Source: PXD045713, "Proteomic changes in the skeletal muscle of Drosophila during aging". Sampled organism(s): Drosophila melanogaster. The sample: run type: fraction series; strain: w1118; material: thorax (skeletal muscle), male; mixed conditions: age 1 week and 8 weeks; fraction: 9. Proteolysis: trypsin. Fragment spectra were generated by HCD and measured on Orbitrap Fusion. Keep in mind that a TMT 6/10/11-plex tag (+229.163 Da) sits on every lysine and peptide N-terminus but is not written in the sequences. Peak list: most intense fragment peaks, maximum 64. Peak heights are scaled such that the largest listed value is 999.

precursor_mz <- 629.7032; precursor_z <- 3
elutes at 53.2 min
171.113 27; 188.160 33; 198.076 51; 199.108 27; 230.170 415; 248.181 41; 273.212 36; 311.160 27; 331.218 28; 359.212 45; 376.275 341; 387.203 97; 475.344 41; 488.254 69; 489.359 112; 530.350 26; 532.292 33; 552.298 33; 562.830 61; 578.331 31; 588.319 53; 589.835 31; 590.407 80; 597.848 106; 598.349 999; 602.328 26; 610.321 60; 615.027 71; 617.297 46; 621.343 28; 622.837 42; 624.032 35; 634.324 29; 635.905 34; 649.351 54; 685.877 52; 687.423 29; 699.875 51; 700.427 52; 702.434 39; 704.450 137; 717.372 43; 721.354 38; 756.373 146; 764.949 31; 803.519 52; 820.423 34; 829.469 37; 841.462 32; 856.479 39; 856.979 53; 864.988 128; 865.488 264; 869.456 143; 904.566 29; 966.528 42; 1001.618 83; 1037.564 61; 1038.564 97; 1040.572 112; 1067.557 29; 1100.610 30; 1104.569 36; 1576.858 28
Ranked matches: {"EEERLPTVNTIK": "firm"}
Modified residues: only the fixed ones; Mass error: -0.1 ppm; Intensity explained: 41%; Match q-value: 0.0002; Source protein: Alanine--glyoxylate aminotransferase (Agxt, Q9W3Z3); Location: 310-321; Neutral mass: 1886.088 Da
Marked peaks:
230.170	tag ion
331.218	a1
359.212	b1
376.275	y1
387.203	b4++
488.254	b2
489.359	y2
590.407	y3
617.297	b3
624.032	parent-NH3+++
635.905	y9++
649.351	b9++
687.423	y4-NH3
699.875	b10++
700.427	y10++
704.450	y4
756.373	b4-NH3
764.949	y11++
803.519	y5
869.456	b5-NH3
904.566	y6
1001.618	y7
1067.557	b7-NH3